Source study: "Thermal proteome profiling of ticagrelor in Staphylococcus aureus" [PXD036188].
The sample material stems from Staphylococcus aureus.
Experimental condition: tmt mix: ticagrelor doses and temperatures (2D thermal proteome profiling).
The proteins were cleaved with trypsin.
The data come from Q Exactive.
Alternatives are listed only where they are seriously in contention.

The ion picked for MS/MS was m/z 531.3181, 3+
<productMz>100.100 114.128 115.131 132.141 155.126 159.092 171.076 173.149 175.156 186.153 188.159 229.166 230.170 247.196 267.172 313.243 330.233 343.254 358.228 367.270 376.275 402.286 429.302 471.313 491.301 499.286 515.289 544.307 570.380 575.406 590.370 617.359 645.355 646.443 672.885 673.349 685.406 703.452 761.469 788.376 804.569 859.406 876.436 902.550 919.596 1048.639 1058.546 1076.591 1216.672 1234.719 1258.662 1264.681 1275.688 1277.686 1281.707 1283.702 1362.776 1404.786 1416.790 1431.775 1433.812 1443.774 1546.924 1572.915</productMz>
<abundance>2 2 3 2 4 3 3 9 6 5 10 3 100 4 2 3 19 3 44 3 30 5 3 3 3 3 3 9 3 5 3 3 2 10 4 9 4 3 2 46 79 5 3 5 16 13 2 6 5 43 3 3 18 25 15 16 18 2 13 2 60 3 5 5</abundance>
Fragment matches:
376.275 → y1
367.270 → y2²⁺
804.569 → y3
919.596 → y4
1048.639 → y5
1234.719 → y6
358.228 → b1
544.307 → b2
673.349 → b3
788.376 → b4
859.406 → b5
1216.672 → b6
330.233 → a1
645.355 → a3
429.302 → int(AK[TMT6plex])
159.092 → immonium W
230.170 → tag ion
Match: [TMT6plex]-QWEDAK[TMT6plex]K[TMT6plex], firm, 99%
Chemical formula: C64[13C]12H121N14[15N]3O19 | Theoretical neutral mass: 1590.9338 Da | Mass error: -0.9 ppm | Share of listed intensity explained: 57% | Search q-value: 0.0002 | Neutral mass: 1590.932 Da